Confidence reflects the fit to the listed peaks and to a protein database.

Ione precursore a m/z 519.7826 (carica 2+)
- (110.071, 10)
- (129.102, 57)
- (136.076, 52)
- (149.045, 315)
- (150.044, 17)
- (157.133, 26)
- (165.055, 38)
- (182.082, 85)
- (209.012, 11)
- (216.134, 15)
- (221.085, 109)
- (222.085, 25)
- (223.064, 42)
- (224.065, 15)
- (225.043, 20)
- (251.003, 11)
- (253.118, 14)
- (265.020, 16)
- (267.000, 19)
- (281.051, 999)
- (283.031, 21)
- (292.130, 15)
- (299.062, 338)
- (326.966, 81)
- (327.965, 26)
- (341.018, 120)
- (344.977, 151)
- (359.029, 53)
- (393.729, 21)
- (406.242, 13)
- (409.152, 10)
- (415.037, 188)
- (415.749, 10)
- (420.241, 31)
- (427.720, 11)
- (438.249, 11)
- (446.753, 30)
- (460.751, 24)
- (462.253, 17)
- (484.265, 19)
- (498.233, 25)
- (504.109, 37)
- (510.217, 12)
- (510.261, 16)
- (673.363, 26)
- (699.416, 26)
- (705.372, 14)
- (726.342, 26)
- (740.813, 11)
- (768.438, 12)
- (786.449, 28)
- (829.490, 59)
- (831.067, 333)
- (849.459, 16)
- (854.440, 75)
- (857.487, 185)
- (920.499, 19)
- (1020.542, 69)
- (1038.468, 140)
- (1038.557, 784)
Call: ALKRTESAY [strong]
Precursor mass error: +0.1 ppm
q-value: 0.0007
Protein: Ras-associated and pleckstrin homology domains-containing protein 1 (RAPH1, Q70E73)
Protein positions: 516-524
Taxon: Homo sapiens
Order taken from the database: R4-E6
Assigned peaks: 136.076 = imm(Y), 157.133 = a2, 182.082 = y1, 253.118 = y2, 393.729 = b7++, 420.241 = b8-H2O++, 427.720 = y7++, 484.265 = y8++, 699.416 = b6, 726.342 = y6, 768.438 = b7-H2O, 786.449 = b7, 829.490 = a8, 854.440 = y7, 857.487 = b8, 1038.557 = parent

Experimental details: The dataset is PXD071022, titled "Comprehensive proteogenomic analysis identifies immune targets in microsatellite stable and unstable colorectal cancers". The sample analysed here came from Homo sapiens. Experimental condition: material: primary tumor tissue (colon); clinical group: colorectal adenocarcinoma; extract: HLA class I peptides (W6/32 immunoprecipitation). Enzyme: none (no digestion step). Spectrometer: Orbitrap Ascend.